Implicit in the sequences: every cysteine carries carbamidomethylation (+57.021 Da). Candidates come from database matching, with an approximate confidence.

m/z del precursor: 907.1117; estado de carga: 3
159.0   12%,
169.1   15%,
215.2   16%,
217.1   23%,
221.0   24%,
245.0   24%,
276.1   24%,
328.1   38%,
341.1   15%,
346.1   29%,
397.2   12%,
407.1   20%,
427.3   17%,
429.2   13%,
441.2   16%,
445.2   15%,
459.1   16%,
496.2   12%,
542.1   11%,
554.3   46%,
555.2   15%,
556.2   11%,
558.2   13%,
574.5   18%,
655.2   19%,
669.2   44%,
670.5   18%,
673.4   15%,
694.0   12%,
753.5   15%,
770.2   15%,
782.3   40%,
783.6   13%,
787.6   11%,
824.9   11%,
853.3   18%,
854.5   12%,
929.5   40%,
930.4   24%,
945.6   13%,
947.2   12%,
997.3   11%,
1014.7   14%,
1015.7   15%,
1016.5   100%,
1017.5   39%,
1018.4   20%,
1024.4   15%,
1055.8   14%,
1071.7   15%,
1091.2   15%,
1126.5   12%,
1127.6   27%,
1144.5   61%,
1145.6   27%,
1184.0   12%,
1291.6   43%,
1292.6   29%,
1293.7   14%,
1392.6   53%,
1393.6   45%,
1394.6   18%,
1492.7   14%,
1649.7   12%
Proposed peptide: IMTLVDPN[Deamidated]GQGTVTFQSFIDFMTR
Probability correct: 0.55
Not ruled out: IMTLVDPNGQGTVTFQSFIDFMTR selected as M+1 (confidence 0.20); IMTLVDPNGQ[Deamidated]GTVTFQSFIDFMTR (confidence 0.10)
Source protein: Alpha-actinin-2 (ACTN2, P35609)
Residues: 797-820
Organism: Homo sapiens
Interpreted peaks under the best match:
217.1	a2
245.0	b2
276.1	y2
328.1	b3-H2O
346.1	b3
407.1	y3
441.2	b4-H2O
459.1	b4
554.3	y4
555.2	y4 13C
558.2	b5
669.2	y5
673.4	b6
770.2	b7
782.3	y6
929.5	y7
930.4	y7 13C
1016.5	y8
1017.5	y8 13C
1024.4	y18 2+
1126.5	y9-H2O
1127.6	b11
1144.5	y9
1145.6	y9 13C
1291.6	y10
1292.6	y10 13C
1392.6	y11
1393.6	y11 13C
1649.7	y14

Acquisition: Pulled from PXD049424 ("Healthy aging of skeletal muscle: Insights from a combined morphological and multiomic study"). Taxonomy: Homo sapiens. Conditions of this sample: material: skeletal muscle biopsy; clinical group: healthy (no neuromuscular disorder); extract: whole tissue protein lysate, tryptic digest. The proteins had been digested by trypsin. Tandem mass spectra were obtained on Orbitrap Fusion Lumos by means of HCD fragmentation. MS2 resolution: low (0.5 m/z tolerance).